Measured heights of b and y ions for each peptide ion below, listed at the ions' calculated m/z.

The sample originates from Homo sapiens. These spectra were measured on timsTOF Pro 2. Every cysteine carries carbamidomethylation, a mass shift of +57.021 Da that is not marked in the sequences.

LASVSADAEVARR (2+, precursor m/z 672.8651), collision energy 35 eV
  458.261 (598) b5+
  501.326 (915) y4+
  630.368 (683) y5+
  644.325 (708) b7+
  701.405 (573) y6+
  816.432 (488) y7+
  887.469 (439) y8+
  974.501 (1000) y9+
  1073.570 (293) y10+
  1160.602 (646) y11+
  1170.611 (427) b12+

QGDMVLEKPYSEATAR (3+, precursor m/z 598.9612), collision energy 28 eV
  301.114 (151) b3+
  317.661 (37) y6++
  347.204 (141) y3+
  418.241 (97) y4+
  432.155 (131) b4+
  447.719 (440) y8++
  511.767 (322) y9++
  531.223 (265) b5+
  547.283 (295) y5+
  576.288 (215) y10++
  632.830 (1000) y11++
  634.315 (225) y6+
  644.307 (84) b6+
  682.364 (309) y12++
  747.885 (379) y13++
  773.350 (101) b7+
  797.379 (426) y7+
  805.398 (225) y14++
  833.909 (151) y15++
  894.432 (373) y8+
  1022.527 (154) y9+

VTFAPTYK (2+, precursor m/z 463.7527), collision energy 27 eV
  310.176 (147) y2+
  411.224 (167) y3+
  419.229 (128) b4+
  508.277 (1000) y4+
  516.282 (38) b5+
  579.314 (497) y5+
  617.329 (77) b6+
  726.382 (532) y6+
  780.393 (35) b7+
  827.430 (218) y7+

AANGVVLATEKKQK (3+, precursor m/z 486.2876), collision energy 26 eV
  403.266 (484) y3+
  416.748 (448) y7++
  473.290 (333) y8++
  522.824 (292) y9++
  531.361 (312) y4+
  591.846 (323) b12++
  600.869 (588) y11++
  655.875 (391) b13++
  657.891 (1000) y12++
  693.409 (833) y13++
  761.452 (427) y6+
  832.489 (359) y7+
  945.573 (292) y8+
  1044.641 (344) y9+

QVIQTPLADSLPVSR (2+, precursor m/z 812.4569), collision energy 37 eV
  228.134 (405) b2+
  341.218 (736) b3+
  458.272 (1000) y4+
  469.277 (307) b4+
  570.325 (607) b5+
  571.356 (221) y5+
  658.388 (442) y6+
  667.377 (270) b6+
  773.415 (270) y7+
  844.452 (258) y8+
  851.499 (386) b8+
  957.536 (282) y9+
  966.525 (123) b9+
  1054.589 (613) y10+
  1155.637 (251) y11+
  1166.642 (245) b11+
  1283.695 (251) y12+
  1396.779 (135) y13+
  1449.795 (68) b14+

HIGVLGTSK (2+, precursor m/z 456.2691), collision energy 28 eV
  234.145 (586) y2+
  251.150 (702) b2+
  335.193 (279) y3+
  392.214 (961) y4+
  407.240 (404) b4+
  505.298 (1000) y5+
  520.324 (346) b5+
  577.346 (404) b6+
  604.366 (192) y6+
  661.388 (904) y7+
  678.393 (904) b7+
  774.472 (539) y8+

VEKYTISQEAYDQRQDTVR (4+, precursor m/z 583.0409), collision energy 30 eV
  357.213 (276) b3+
  387.714 (299) y6++
  451.744 (443) y7++
  475.253 (494) b8++
  490.262 (529) y4+
  509.257 (333) y8++
  539.774 (1000) b9++
  590.789 (649) y9++
  618.321 (477) y5+
  621.324 (512) b5+
  626.307 (718) y10++
  690.829 (862) y11++
  734.408 (57) b6+
  754.858 (471) y12++
  778.367 (402) b13++
  798.374 (535) y13++
  821.440 (316) b7+
  854.916 (299) y14++
  905.440 (328) y15++
  920.447 (299) b15++
  986.972 (161) y16++
  1017.507 (259) y8+
  1078.542 (299) b9+
  1180.571 (115) y9+

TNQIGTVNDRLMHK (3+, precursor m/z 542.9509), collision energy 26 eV
  344.156 (533) b3+
  457.237 (838) y7++
  506.771 (476) y8++
  514.262 (543) b5+
  557.295 (752) y9++
  585.806 (1000) y10++
  642.348 (800) y11++
  706.377 (448) y12++
  913.467 (105) y7+

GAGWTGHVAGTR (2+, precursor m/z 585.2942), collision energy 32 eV
  276.167 (227) y2+
  333.188 (235) y3+
  372.167 (255) b4+
  404.225 (251) y4+
  473.214 (310) b5+
  503.294 (369) y5+
  530.236 (165) b6+
  640.353 (82) y6+
  667.295 (259) b7+
  697.374 (1000) y7+
  766.363 (173) b8+
  798.422 (471) y8+
  837.400 (184) b9+
  894.422 (39) b10+
  984.501 (235) y9+
  995.469 (90) b11+
  1041.522 (282) y10+

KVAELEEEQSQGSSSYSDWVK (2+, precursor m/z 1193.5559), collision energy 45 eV
  634.320 (1000) y5+
  670.377 (898) b6+
  797.383 (898) y6+
  799.420 (204) b7+
  971.447 (469) y8+
  1058.479 (959) y9+